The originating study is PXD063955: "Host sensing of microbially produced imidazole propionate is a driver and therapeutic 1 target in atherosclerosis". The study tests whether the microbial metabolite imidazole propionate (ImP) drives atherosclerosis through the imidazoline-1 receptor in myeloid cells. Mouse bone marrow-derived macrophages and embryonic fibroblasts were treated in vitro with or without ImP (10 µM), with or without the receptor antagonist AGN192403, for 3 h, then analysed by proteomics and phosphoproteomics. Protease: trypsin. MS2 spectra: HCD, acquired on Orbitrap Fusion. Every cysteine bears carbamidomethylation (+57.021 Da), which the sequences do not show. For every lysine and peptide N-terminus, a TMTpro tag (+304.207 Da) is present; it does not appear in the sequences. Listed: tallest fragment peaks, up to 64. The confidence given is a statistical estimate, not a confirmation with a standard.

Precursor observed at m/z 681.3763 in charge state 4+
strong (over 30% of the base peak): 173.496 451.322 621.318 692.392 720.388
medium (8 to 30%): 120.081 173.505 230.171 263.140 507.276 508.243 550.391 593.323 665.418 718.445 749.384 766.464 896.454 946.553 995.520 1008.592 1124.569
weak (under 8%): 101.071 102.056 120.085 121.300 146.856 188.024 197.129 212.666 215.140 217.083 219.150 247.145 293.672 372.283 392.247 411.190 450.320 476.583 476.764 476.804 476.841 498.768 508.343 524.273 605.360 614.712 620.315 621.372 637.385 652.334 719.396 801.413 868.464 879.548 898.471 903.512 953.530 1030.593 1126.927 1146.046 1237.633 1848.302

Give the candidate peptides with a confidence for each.
  SDNVPPPTDLQFVELTDVK [0.99]

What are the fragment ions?
y1 +K = 451.322; y2 +V = 550.391; y3 +D = 665.418; y4 +T = 766.464; y5 +L = 879.548; y6 +E = 1008.592; y14++ = 953.530; b1 +S = 392.247; b2 +D = 507.276; b3 +N = 621.318; b4 +V = 720.388; a3 = 593.323; a4 = 692.392; internal VP = 197.129; internal LT = 215.140; internal TD = 217.083; internal FV-CO = 219.150; internal FV = 247.145; internal PPTD = 411.190; internal PPPTD = 508.243; internal PPTDL = 524.273; internal PPTDLQ = 652.334; Q immonium = 101.071; E immonium = 102.056; F immonium = 120.081

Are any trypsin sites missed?
There are none.

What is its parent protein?
Fibronectin (Fn1, P11276), residues 903 to 921.

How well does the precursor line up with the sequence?
Referenced to the computed m/z of 681.3753, the error is +1.4 ppm.